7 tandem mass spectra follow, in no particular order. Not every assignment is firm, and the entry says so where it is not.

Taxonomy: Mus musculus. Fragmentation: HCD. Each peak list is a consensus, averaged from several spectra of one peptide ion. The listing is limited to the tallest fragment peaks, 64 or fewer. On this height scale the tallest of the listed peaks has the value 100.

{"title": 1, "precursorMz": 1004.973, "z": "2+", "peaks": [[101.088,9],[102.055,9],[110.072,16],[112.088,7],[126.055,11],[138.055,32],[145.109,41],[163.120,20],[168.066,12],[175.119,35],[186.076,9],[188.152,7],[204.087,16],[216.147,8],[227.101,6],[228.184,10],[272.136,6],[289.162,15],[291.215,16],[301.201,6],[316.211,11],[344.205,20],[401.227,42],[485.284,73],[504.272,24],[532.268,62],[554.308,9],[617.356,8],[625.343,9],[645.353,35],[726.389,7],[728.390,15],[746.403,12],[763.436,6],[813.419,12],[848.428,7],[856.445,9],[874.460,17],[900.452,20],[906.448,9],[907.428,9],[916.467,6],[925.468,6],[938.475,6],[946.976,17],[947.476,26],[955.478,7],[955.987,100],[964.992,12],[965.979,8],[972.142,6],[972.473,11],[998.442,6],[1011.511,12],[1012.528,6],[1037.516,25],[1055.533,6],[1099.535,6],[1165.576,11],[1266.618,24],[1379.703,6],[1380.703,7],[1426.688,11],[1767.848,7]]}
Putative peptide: (+144.10)-AGAGMITQHSSTAS(+79.97)PVNR
How sure: 0.99
Peak labels: y(1) at 175.119, y(2) at 289.162, y(4) at 485.284, b(1) at 216.147, b(3) at 344.205, b(4) at 401.227, b(5) at 532.268, b(6) at 645.353, b(7) at 746.403, b(8) at 874.460, b(9) at 1011.511, y(2)-NH3 at 272.136, y(5)-H3PO4 at 554.308, y(6)-H3PO4 at 625.343, y(7)-H3PO4 at 726.389, y(8)-H3PO4 at 813.419, y(9)-H3PO4 at 900.452, y(10)-H3PO4 at 1037.516, y(11)-H3PO4 at 1165.576, y(12)-H3PO4 at 1266.618, y(13)-H3PO4 at 1379.703, b(7)-H2O at 728.390, b(8)-H2O at 856.445, b(14)-H3PO4 at 1426.688, a(1) at 188.152, a(3) at 316.211, a(5) at 504.272, a(6) at 617.356, precursor-H3PO4(2+) at 955.987, imm H at 110.072, imm R-NH3 at 112.088, intact tag at 145.109, b(9) isotope at 1012.528, y(13)-H3PO4 isotope at 1380.703

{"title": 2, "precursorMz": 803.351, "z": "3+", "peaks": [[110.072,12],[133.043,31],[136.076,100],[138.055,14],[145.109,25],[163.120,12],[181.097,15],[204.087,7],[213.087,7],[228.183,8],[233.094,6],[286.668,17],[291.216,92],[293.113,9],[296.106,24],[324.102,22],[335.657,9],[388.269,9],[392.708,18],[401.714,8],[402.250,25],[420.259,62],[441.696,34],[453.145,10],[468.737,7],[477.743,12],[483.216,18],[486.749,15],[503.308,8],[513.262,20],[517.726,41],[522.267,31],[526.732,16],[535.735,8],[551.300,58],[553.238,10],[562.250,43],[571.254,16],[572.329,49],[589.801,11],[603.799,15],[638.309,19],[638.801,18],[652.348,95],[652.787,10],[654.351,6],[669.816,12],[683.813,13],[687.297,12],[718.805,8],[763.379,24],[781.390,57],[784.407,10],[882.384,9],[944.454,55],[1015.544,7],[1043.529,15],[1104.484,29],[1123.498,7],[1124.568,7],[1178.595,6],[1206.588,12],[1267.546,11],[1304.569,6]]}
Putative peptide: (+144.10)-TTRS(+79.97)PDTSAYC(+57.02)YETMEK(+144.10)
How sure: 0.98
Peak labels: y(1) at 291.216, y(2) at 420.259, y(3) at 551.300, y(4) at 652.348, y(5) at 781.390, y(6) at 944.454, y(7) at 1104.484, y(8) at 1267.546, b(3) at 503.308, b(4)(2+) at 335.657, b(6) at 882.384, b(6)(2+) at 441.696, b(8)(2+) at 535.735, b(9)(2+) at 571.254, b(10) at 1304.569, b(10)(2+) at 652.787, y(2)-H2O at 402.250, y(5)-H2O at 763.379, b(4)-H3PO4 at 572.329, b(4)-H3PO4(2+) at 286.668, b(6)-H3PO4 at 784.407, b(6)-H3PO4(2+) at 392.708, b(7)-H2O(2+) at 483.216, b(8)-H3PO4(2+) at 486.749, b(8)-H2O(2+) at 526.732, b(9)-H3PO4 at 1043.529, b(9)-H2O at 1123.498, b(9)-H3PO4(2+) at 522.267, b(9)-H2O(2+) at 562.250, b(10)-H3PO4 at 1206.588, b(10)-H3PO4(2+) at 603.799, b(11)-H3PO4(2+) at 683.813, int(PD) at 213.087, int(TM) at 233.094, int(YE) at 293.113, int(YC(+57.02)-CO) at 296.106, int(YC(+57.02)) at 324.102, int(C(+57.02)YE) at 453.145, imm C(cam) at 133.043, imm Y at 136.076, intact tag at 145.109

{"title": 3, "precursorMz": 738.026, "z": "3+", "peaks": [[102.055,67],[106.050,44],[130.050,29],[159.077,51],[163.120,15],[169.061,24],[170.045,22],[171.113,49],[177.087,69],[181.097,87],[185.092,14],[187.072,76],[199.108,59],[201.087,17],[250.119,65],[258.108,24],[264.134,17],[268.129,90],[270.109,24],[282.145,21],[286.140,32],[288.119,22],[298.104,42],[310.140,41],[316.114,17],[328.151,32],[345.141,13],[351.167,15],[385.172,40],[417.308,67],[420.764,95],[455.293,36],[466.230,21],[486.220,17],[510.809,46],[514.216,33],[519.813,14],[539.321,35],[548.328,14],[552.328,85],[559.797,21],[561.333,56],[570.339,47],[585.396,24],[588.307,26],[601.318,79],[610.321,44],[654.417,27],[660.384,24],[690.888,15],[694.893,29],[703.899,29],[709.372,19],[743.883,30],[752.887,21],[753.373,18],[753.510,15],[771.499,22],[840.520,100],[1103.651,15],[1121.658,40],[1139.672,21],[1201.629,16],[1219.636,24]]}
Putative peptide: (+144.10)-K(+144.10)PASVS(+79.97)PTTPTSPTEGEAS
How sure: 0.90
Peak labels: y(1) at 106.050, y(2) at 177.087, b(1) at 417.308, b(3) at 585.396, b(5) at 771.499, y(2)-H2O at 159.077, y(3)-H2O at 288.119, y(4)-H2O at 345.141, b(4)-H2O at 654.417, b(6)-H3PO4 at 840.520, b(6)-H3PO4(2+) at 420.764, b(8)-H3PO4(2+) at 519.813, b(8)-H2O(2+) at 559.797, b(9)-H3PO4 at 1139.672, b(9)-H2O at 1219.636, b(9)-H3PO4(2+) at 570.339, b(9)-H2O(2+) at 610.321, b(11)-H2O(2+) at 709.372, b(12)-H2O(2+) at 752.887, b(12)-NH3(2+) at 753.373, int(GEA) at 258.108, int(PTS-H2O) at 268.129, int(PTS) at 286.140, int(EGE-H2O) at 298.104, int(PTE-H2O) at 310.140, int(EGE) at 316.114, int(PTE) at 328.151, int(PTEG) at 385.172, int(PTEGE) at 514.216, imm E at 102.055

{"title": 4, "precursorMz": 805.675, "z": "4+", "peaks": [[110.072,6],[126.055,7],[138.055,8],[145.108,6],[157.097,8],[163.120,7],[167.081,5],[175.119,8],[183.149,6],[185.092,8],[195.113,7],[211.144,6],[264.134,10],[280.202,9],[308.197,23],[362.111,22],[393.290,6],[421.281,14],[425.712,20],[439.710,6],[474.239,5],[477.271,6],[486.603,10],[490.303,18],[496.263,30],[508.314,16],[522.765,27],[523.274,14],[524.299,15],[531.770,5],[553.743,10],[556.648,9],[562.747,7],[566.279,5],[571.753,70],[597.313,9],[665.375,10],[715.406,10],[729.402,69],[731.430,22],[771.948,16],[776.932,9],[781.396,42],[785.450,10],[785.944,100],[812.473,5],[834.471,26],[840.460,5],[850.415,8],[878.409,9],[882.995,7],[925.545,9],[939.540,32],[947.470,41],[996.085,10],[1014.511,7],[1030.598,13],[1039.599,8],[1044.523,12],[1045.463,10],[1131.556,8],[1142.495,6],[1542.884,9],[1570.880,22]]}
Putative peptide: (+144.10)-AK(+144.10)QDLRAEEQLPPLLSPPS(+79.97)PSTPHSR
How sure: 0.98
Peak labels: y(1) at 175.119, y(4) at 496.263, y(5) at 597.313, y(7) at 781.396, y(10) at 1142.495, y(10)(2+) at 571.753, b(4) at 731.430, b(9)(2+) at 665.375, b(10)(2+) at 729.402, b(10)(3+) at 486.603, b(11) at 1570.880, b(11)(2+) at 785.944, b(11)(3+) at 524.299, b(12)(2+) at 834.471, b(12)(3+) at 556.648, b(13)(2+) at 882.995, b(14)(2+) at 939.540, b(15)(2+) at 996.085, b(16)(2+) at 1039.599, y(8)-H3PO4 at 850.415, y(8)-H3PO4(2+) at 425.712, y(9)-H3PO4 at 947.470, y(9)-H3PO4(2+) at 474.239, y(10)-H3PO4 at 1044.523, y(10)-H3PO4(2+) at 522.765, y(10)-H2O(2+) at 562.747, y(11)-H3PO4 at 1131.556, y(11)-H3PO4(2+) at 566.279, b(11)-H2O(2+) at 776.932, b(16)-H2O(2+) at 1030.598, a(11) at 1542.884, int(SP-CO) at 157.097, int(SP-H2O) at 167.081, int(LP-CO) at 183.149, int(SP) at 185.092, int(PP) at 195.113, int(LP) at 211.144, int(LPP) at 308.197, int(PPS(+79.97)) at 362.111, int(LPPL) at 421.281, int(PPLLS) at 508.314, imm H at 110.072, intact tag at 145.108, y(10)-H3PO4(2+) isotope at 523.274

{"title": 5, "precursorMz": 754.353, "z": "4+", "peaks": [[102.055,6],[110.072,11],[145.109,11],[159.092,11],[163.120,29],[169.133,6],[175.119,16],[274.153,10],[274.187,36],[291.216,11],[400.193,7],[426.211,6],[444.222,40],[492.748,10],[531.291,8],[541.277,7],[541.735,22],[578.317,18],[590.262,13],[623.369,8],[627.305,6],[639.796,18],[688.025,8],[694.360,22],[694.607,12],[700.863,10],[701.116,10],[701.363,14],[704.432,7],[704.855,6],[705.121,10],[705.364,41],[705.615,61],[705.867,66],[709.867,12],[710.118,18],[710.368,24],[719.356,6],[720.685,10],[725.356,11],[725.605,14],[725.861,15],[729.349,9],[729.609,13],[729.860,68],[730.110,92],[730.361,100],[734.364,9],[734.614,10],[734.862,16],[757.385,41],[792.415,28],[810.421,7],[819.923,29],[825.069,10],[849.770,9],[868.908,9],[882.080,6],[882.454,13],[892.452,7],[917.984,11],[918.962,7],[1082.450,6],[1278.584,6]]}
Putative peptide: (+144.10)-ETS(+79.97)PTRGEPVPAWEGK(+144.10)S(+79.97)PEQEVR
How sure: 0.80
Close rivals: (+144.10)-ET(+79.97)SPTRGEPVPAWEGK(+144.10)S(+79.97)PEQEVR 0.15
Positional isomers that this scan does not fully resolve.
Peak labels for the first candidate: y(1) at 175.119, y(2) at 274.187, y(4) at 531.291, y(6) at 757.385, y(9)(2+) at 627.305, y(13)(2+) at 868.908, y(20)(3+) at 825.069, b(1) at 274.153, b(8)(2+) at 541.735, b(9)(2+) at 590.262, b(10) at 1278.584, b(10)(2+) at 639.796, y(9)-H3PO4(2+) at 578.317, y(13)-H3PO4(2+) at 819.923, y(15)-H3PO4(2+) at 917.984, b(3)-H3PO4 at 444.222, b(4)-H3PO4 at 541.277, b(8)-H3PO4(2+) at 492.748, precursor-H3PO4(4+) at 729.860, imm E at 102.055, imm W at 159.092, intact tag at 145.109, precursor-H3PO4(4+) isotope at 730.110, precursor-H3PO4(4+) 2nd isotope at 730.361

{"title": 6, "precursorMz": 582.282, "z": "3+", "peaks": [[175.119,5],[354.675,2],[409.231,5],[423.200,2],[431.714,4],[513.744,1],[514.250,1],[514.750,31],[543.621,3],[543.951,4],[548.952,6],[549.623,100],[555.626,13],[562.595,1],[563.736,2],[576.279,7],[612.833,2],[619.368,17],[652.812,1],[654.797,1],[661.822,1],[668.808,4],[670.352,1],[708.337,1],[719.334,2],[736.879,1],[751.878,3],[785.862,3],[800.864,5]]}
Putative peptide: unknown

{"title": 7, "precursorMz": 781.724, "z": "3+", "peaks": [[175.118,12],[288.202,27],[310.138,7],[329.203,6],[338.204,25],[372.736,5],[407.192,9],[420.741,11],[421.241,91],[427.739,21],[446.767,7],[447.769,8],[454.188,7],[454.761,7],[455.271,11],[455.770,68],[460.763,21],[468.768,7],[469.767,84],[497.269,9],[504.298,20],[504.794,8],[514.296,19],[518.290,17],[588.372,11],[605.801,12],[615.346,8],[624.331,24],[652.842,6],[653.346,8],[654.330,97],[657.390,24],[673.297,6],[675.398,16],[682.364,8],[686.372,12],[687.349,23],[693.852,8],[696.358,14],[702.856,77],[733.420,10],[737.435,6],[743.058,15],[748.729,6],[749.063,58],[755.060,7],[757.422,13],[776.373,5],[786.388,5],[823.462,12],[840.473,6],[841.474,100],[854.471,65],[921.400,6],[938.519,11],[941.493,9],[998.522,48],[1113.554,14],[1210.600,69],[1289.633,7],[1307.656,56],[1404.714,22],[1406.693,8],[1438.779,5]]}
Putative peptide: (+144.10)-GNK(+144.10)SPS(+79.97)PPPDGSPAATPEIR
How sure: 0.95
Peak labels: y(1) at 175.118, y(2) at 288.202, y(4) at 514.296, y(5) at 615.346, y(6) at 686.372, y(7) at 757.422, y(8) at 854.471, y(8)(2+) at 427.739, y(9) at 941.493, y(10) at 998.522, y(11) at 1113.554, y(12) at 1210.600, y(12)(2+) at 605.801, y(13) at 1307.656, y(13)(2+) at 654.330, y(14) at 1404.714, y(14)(2+) at 702.856, b(3) at 588.372, b(4) at 675.398, b(4)(2+) at 338.204, y(4)-NH3 at 497.269, y(13)-H2O at 1289.633, y(14)-H2O(2+) at 693.852, b(4)-H2O at 657.390, b(4)-H2O(2+) at 329.203, b(6)-H3PO4 at 841.474, b(6)-H3PO4(2+) at 421.241, b(7)-H3PO4 at 938.519, b(7)-H3PO4(2+) at 469.767, b(8)-H3PO4(2+) at 518.290, b(10)-H3PO4(2+) at 624.331, b(11)-H3PO4(2+) at 652.842, b(12)-H3PO4(2+) at 696.358, precursor-H3PO4(3+) at 749.063, int(PPD) at 310.138, int(PPPD) at 407.192, int(PPDGS) at 454.188, b(11)-H3PO4(2+) isotope at 653.346